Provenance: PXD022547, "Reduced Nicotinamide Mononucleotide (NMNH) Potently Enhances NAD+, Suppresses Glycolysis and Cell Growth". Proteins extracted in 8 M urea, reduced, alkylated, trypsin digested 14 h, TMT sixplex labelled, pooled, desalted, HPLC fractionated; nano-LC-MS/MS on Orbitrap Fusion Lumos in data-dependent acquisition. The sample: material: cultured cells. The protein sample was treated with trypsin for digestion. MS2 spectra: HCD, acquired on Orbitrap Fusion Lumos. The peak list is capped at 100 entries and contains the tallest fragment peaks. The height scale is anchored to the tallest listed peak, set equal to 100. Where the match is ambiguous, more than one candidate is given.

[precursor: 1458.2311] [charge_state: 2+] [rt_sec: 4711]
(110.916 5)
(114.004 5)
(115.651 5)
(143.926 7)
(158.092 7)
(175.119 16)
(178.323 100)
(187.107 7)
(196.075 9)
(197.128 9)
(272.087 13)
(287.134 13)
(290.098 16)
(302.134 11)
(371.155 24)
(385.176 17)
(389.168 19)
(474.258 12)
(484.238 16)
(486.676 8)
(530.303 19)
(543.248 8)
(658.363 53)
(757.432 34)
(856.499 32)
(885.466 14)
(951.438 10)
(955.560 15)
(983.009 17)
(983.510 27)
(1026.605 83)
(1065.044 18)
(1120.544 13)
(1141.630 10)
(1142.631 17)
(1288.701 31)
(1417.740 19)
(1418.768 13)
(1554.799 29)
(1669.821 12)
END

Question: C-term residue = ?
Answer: Arginine (R).

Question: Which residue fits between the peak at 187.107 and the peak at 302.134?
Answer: The difference is 115.027, which corresponds to aspartate (D), residue mass 115.027.

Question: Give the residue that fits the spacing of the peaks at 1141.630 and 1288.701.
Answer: With a residue mass of 147.068, phenylalanine (F) matches the gap of 147.071.

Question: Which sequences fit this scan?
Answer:
* VSDSISAQYPVVDHEFDAVVVGAGGAGLR: 0.99

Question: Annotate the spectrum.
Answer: 158.092 y1-NH3+, 175.119 y1+, 187.107 b2+, 197.128 internal-PV, 272.087 internal-SDS-H2O, 287.134 internal-SAQ, 290.098 internal-SDS, 302.134 b3+, 371.155 b4-H2O+, 389.168 b4+, 484.238 b5-H2O+, 530.303 y6+, 658.363 y8+, 757.432 y9+, 856.499 y10+, 951.438 b9+, 955.560 y11+, 983.009 y20++, 983.510 y20++ M+1, 1026.605 y12+, 1120.544 b21-H2O++, 1141.630 y13+, 1288.701 y14+, 1417.740 y15+, 1554.799 y16+, 1669.821 y17+

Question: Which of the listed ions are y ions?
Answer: y1, y6, y8, y9, y10, y11, y12, y13, y14, y15, y16, y17 and y20.